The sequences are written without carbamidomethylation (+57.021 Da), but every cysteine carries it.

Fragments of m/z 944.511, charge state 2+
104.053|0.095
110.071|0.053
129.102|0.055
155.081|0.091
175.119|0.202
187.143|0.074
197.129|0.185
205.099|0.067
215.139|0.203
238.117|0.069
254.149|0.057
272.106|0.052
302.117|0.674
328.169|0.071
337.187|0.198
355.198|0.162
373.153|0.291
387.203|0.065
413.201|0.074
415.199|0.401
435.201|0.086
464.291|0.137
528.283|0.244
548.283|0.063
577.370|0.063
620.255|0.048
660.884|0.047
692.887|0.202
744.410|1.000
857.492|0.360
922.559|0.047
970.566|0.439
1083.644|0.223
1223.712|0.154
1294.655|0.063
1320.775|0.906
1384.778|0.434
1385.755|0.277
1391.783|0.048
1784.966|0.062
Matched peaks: imm. M (104.053) | internal PG (155.081) | y1 (175.119) | a2 (187.143) | b2-H2O (197.129) | b2 (215.139) | internal PGM(ox) (302.117) | b3-H2O (328.169) | internal APGM(ox) (373.153) | b4-H2O (415.199) | y3 (435.201) | internal PGM(ox)IL (528.283) | y4 (548.283) | y12-CH4SO++ (660.884) | y12++ (692.887) | y6 (744.410) | y7 (857.492) | y8 (970.566) | y9 (1083.644) | y11-CH4SO (1223.712) | y12-CH4SO (1320.775) | y12 (1384.778)
Peptide: ITMSAPGM(ox)ILLPVIMER
Assignment confidence: 0.99
PTMs: oxidation on M8; Calculated mass: 1887.0032 Da; Explained intensity: 80%; Bond coverage: 9 of 16; Source protein: Sideroflexin-2 (SFXN2, Q96NB2)

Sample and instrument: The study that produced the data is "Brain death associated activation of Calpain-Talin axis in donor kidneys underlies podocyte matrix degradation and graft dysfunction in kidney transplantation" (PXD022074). The origin of the sample is Homo sapiens. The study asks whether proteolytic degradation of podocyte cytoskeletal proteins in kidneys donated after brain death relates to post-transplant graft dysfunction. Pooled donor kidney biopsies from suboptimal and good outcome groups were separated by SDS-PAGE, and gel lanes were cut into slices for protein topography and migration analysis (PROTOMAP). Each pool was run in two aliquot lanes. The sample: run type: fraction series; material: kidney cortex biopsy, pooled; fraction: gel slice 17. Digested with trypsin. Acquired on Q Exactive HF.